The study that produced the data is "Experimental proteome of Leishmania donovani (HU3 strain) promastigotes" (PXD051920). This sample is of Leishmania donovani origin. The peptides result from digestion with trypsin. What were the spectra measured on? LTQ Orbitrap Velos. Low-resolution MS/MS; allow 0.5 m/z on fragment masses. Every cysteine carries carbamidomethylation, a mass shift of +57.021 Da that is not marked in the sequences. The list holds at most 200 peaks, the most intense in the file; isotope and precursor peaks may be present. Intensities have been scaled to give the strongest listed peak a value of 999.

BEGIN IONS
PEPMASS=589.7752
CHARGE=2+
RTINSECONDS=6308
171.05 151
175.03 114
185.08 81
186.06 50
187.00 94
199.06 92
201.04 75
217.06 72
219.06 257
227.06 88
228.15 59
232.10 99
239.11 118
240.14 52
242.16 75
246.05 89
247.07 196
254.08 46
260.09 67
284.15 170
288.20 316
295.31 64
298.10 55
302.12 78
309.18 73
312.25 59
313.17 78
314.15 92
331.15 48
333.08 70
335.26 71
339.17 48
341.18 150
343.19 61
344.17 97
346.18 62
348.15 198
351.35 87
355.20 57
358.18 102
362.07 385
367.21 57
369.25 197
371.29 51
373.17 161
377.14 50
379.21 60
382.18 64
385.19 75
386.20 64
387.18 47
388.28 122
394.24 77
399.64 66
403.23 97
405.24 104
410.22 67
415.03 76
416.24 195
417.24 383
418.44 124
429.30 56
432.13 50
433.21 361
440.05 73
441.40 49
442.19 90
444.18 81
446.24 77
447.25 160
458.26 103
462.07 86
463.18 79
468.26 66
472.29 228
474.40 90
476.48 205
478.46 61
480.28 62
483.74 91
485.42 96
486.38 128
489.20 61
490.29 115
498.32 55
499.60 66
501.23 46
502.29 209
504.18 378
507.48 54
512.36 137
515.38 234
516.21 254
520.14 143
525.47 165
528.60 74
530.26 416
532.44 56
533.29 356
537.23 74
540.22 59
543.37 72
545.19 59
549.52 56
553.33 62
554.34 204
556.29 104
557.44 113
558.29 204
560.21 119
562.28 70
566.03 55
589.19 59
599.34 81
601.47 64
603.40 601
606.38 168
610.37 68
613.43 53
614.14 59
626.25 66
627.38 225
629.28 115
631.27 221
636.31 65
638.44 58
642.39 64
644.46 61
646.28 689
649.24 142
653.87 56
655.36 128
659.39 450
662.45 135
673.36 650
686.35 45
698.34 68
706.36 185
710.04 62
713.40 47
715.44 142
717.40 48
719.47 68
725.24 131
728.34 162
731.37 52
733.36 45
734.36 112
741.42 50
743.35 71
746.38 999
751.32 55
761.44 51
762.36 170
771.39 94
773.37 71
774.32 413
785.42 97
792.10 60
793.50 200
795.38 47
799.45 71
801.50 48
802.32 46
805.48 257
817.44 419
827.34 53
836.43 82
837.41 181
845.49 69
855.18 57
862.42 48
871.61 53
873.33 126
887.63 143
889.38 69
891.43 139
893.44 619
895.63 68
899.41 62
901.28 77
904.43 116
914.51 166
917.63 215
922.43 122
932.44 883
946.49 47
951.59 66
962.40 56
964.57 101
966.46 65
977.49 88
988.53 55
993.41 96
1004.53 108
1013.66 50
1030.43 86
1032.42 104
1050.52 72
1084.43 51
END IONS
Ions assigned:
y1 +R	175.03
y2 +L	288.20
y3 +E	417.24
y4 +L	530.26
y5 +E	659.39
y6 +S	746.38
y7 +A	817.44
y8 +D	932.44
b2 +DM	247.07
b3 +D	362.07
b4 +A	433.21
b5 +S	520.14
b6 +E	649.24
b7 +L	762.36
b8 +E	891.43
y4-H2O	512.36
y5-NH3	642.39
y6-H2O	728.34
y7-H2O	799.45
b3-H2O	344.17
b8-H2O	873.33
a2	219.06
y3 M+1	418.44
Candidate peptides: {"DMDASELELR": 0.99}
Modifications: none; Formula: C47H79N13O20S; Calculated monoisotopic mass: 1177.5285 Da; Precursor mass error: +6.2 ppm; Share of listed intensity explained: 25%; Bonds covered: 8 of 9; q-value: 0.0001; Measured neutral mass: 1177.536 Da; Order taken from the database: D1-M2